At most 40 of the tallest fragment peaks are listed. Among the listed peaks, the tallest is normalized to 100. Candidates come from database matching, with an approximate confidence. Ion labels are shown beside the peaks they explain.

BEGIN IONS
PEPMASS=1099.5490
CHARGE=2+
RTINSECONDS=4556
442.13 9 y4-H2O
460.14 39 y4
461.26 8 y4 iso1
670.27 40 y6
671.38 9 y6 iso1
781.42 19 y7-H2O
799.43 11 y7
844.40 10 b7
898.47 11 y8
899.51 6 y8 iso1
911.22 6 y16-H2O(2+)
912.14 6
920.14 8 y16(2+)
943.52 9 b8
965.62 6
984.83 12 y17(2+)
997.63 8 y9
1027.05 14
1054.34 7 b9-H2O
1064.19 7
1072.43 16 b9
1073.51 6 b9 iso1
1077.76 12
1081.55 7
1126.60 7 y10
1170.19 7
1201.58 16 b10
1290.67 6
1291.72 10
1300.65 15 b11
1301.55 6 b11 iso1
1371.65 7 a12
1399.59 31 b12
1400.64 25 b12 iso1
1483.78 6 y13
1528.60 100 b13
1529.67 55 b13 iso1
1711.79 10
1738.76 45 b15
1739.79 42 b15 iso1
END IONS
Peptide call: TEEQRAEVEEVVEPLPSEK - high, 99%
Mods: none; Molecular formula: C93H152N24O37; Calculated monoisotopic mass: 2197.0750 Da; Matched intensity: 88%; Cleavages seen: 11 of 18; Measured neutral mass: 2197.083 Da; Residues whose order the peaks leave open: T1-E2, Q4-A6, P14-L15, P16-K19

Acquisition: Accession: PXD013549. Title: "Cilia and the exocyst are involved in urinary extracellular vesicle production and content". Sample: Canis lupus familiaris. Recorded for this sample: strain: MDCK; material: extracellular vesicles from conditioned medium; medium: MEM with 5% exosome-depleted FBS; extract: ultracentrifugation pellet, tryptic digest. The proteins had been digested by trypsin. Acquisition was done on LTQ Orbitrap Elite. Fragment masses are of low resolution, good to about 0.5 m/z.